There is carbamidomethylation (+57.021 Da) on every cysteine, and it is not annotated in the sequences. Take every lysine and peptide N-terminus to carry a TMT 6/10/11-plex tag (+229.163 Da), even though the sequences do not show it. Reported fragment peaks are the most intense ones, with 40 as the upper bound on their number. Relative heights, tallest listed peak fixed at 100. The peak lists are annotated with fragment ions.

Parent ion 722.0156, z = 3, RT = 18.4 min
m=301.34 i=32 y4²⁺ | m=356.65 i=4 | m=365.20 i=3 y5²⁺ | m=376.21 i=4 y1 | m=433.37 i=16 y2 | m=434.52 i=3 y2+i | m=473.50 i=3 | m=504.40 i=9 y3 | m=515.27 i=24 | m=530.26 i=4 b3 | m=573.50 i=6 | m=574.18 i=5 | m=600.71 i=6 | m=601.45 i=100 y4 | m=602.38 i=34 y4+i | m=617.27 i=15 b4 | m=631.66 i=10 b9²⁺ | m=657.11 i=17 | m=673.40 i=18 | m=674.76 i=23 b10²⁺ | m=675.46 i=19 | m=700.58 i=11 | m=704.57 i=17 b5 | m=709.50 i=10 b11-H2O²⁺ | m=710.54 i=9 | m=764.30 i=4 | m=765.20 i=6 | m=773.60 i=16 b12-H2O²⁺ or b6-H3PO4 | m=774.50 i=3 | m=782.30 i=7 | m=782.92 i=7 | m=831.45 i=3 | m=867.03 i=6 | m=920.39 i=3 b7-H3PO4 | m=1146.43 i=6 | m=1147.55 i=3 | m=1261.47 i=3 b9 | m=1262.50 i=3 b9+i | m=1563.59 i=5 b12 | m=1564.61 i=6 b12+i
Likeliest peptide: TQASSS(ph)FQDSSQPAGK
How sure: weak, 60%
Competing matches: TQASS(ph)SFQDSSQPAGK - very weak, 30%; TQAS(ph)SSFQDSSQPAGK - very weak, 5%
Too few site-determining ions to place the modification firmly.

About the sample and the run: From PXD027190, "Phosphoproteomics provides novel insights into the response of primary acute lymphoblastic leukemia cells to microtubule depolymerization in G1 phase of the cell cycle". Sample origin: Homo sapiens. Conditions of this sample: strain: ALL-5 primary acute lymphoblastic leukemia cells; material: cells (G1 phase, elutriated); health: acute lymphoblastic leukemia; medium: Iscove's Modified Dulbecco's Medium with supplements; extract: phosphopeptide enriched (TiO2 and Fe-NTA). The protease used was trypsin. These spectra were measured on Orbitrap Fusion Lumos. Fragment m/z values are accurate only to about 0.5.